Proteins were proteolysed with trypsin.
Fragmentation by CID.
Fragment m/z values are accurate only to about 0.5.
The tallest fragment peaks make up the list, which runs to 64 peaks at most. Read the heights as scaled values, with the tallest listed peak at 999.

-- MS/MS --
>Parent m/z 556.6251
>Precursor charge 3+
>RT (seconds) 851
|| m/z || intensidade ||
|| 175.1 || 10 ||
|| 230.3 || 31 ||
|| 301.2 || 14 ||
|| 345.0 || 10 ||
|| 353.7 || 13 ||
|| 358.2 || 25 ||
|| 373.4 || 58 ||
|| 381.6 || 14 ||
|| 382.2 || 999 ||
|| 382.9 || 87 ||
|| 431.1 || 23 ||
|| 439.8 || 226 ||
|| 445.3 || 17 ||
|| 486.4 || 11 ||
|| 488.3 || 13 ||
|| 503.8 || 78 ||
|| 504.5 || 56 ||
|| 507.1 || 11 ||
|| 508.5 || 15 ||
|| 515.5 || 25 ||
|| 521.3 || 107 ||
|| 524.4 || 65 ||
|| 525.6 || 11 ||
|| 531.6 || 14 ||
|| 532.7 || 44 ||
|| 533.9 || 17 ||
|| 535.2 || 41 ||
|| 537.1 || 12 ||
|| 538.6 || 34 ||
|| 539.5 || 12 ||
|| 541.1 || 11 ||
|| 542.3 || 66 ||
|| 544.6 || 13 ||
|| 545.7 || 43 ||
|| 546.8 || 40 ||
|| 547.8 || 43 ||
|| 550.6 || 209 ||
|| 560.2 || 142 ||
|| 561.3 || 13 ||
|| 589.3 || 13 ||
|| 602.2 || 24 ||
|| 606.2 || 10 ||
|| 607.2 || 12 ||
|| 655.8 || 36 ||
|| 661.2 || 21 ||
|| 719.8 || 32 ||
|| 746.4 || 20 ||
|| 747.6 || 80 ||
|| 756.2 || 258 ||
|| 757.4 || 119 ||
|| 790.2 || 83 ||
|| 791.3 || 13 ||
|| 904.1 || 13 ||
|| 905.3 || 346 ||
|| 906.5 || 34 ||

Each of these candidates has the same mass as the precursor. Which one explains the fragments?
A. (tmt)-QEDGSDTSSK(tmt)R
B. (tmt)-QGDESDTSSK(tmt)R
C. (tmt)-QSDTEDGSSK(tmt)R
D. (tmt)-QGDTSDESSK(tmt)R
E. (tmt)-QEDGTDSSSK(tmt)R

Answer: C

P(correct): 0.99
Fragment annotation: 382.2 [y5++], 905.3 [b6+], 439.8 [y6++], 550.6 [parent-H2O+++], 560.2 [b3+], 790.2 [b5+], 747.6 [b10++], 542.3 [b3-H2O+], 504.5 [y7++], 545.7 [y8-H2O++], 655.8 [y10++], 906.5 [b6+ isotope], 358.2 [b1+], 602.2 [y3-NH3+], 661.2 [b4+], 746.4 [y5-NH3+], 791.3 [b5+ isotope], 561.3 [b3+ isotope]